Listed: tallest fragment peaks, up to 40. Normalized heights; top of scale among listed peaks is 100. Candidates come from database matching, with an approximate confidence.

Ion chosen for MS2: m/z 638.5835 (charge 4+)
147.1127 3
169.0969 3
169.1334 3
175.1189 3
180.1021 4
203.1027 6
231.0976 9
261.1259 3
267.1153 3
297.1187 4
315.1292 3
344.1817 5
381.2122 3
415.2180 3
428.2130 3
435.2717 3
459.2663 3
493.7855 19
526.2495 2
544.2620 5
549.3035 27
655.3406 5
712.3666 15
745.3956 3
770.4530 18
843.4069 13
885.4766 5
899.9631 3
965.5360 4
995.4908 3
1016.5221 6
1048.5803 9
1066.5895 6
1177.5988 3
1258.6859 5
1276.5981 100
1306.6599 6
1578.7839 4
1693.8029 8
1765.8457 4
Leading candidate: TELAEPIAIRPTSETVMYPAYAK
Conf.: 90%
Competing matches: n/a
PTMs: none; Intensity explained: 27%; Bond coverage: 9 of 22; Taxon: Mus musculus
Peaks accounted for:
147.1127 3 y1
169.0969 3 unassigned
169.1334 3 unassigned
175.1189 3 unassigned
180.1021 4 unassigned
203.1027 6 a2
231.0976 9 b2
261.1259 3 unassigned
267.1153 3 unassigned
297.1187 4 unassigned
315.1292 3 unassigned
344.1817 5 b3
381.2122 3 y3
415.2180 3 b4
428.2130 3 unassigned
435.2717 3 unassigned
459.2663 3 unassigned
493.7855 19 unassigned
526.2495 2 b5-H2O
544.2620 5 b5
549.3035 27 y5
655.3406 5 unassigned
712.3666 15 y6
745.3956 3 unassigned
770.4530 18 unassigned
843.4069 13 y7
885.4766 5 unassigned
899.9631 3 unassigned
965.5360 4 unassigned
995.4908 3 unassigned
1016.5221 6 unassigned
1048.5803 9 unassigned
1066.5895 6 unassigned
1177.5988 3 unassigned
1258.6859 5 unassigned
1276.5981 100 unassigned
1306.6599 6 unassigned
1578.7839 4 unassigned
1693.8029 8 unassigned
1765.8457 4 unassigned

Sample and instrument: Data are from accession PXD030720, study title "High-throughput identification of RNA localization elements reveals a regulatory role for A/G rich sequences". Organism(s): Mus musculus. Recorded for this sample: material: RNA pull-down eluate from differentiated neuronal cell lysate; extract: desthiobiotinylated RNA affinity purification. The enzyme used for digestion was trypsin. The spectra were recorded on Q Exactive HF. Fragment peaks have been charge-reduced to 1+ wherever their charge could be determined.